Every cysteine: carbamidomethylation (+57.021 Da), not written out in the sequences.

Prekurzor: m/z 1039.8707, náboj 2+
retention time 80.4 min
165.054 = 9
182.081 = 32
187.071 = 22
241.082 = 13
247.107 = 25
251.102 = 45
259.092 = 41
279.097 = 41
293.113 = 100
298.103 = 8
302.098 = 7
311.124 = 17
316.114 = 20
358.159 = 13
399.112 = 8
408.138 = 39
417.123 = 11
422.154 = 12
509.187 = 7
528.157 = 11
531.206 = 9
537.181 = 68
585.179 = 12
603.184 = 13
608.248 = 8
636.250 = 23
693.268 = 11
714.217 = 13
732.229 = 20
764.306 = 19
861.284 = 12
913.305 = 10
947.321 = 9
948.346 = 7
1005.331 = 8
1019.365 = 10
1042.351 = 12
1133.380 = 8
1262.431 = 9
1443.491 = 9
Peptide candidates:
1. DYEEVGADSAEGDDEGEEY (0.99)
Modified residues: none; Monoisotopic mass: 2077.7396 Da; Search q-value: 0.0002; Precursor neutral mass: 2077.727 Da
Matched peaks: 182.081 (y1); 311.124 (y2); 913.305 (y8); 1042.351 (y9); 1443.491 (y14); 279.097 (b2); 408.138 (b3); 537.181 (b4); 636.250 (b5); 693.268 (b6); 764.306 (b7); 293.113 (y2-H2O); 422.154 (y3-H2O); 948.346 (b9-H2O); 251.102 (a2); 509.187 (a4); 187.071 (AD internal); 241.082 (EE-H2O internal); 259.092 (EE internal); 298.103 (EGE-H2O internal); 302.098 (EGD internal); 316.114 (EGE internal); 358.159 (EEV internal); 417.123 (EGDD internal)

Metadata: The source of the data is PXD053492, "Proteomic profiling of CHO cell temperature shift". The sample was obtained from Cricetulus griseus. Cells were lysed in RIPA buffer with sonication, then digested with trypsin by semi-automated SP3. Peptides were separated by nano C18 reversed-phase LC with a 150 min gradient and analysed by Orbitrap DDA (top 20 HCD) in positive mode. Experimental condition: strain: CHO-K1 (monoclonal antibody producing); material: cells; medium: SFM-II; treatment: temperature shift to 31 °C. Proteolysis was carried out with trypsin. MS/MS on Orbitrap Eclipse, fragmentation by HCD.